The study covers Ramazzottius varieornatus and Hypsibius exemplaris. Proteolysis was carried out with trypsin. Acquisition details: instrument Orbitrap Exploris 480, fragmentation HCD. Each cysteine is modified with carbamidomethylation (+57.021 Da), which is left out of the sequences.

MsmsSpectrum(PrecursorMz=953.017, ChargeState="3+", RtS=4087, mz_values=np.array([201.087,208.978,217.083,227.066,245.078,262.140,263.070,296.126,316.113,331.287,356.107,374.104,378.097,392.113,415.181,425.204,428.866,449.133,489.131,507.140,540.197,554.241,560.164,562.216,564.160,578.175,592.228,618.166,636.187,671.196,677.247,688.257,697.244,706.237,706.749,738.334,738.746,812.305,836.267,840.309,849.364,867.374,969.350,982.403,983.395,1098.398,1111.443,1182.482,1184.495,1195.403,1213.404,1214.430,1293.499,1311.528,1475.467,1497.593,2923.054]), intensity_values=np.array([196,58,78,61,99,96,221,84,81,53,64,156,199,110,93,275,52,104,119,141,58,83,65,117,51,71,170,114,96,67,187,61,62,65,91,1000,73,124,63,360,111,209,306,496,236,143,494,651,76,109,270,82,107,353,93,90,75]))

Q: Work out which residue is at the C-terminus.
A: The residue is lysine (K).

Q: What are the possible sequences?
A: LGDEM(ox)DYEEDM(ox)DAEAEDEPSEYDK, confident, 99%

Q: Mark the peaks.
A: 201.087 is internal AE, 217.083 is internal SE, 227.066 is internal DE-H2O, 245.078 is internal DE, 262.140 is y2, 263.070 is internal M(ox)D, 316.113 is internal DAE, 374.104 is internal DEM(ox)-H2O, 378.097 is internal DM(ox)D, 392.113 is internal DEM(ox), 415.181 is b4, 425.204 is y3, 449.133 is internal GDEM(ox), 507.140 is internal DEM(ox)D, 554.241 is y4, 562.216 is b5, 592.228 is internal PSEYD, 677.247 is b6, 738.334 is y6, 840.309 is b7, 849.364 is y7-H2O, 867.374 is y7, 969.350 is b8, 982.403 is y8, 1098.398 is b9, 1111.443 is y9, 1182.482 is y10, 1195.403 is b10-H2O, 1213.404 is b10, 1293.499 is y11-H2O, 1311.528 is y11, 1475.467 is b12, 1497.593 is y13

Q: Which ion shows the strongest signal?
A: Ion y6 is the peak at m/z 738.334: the last 6 residues (PSEYDK), charge 1+.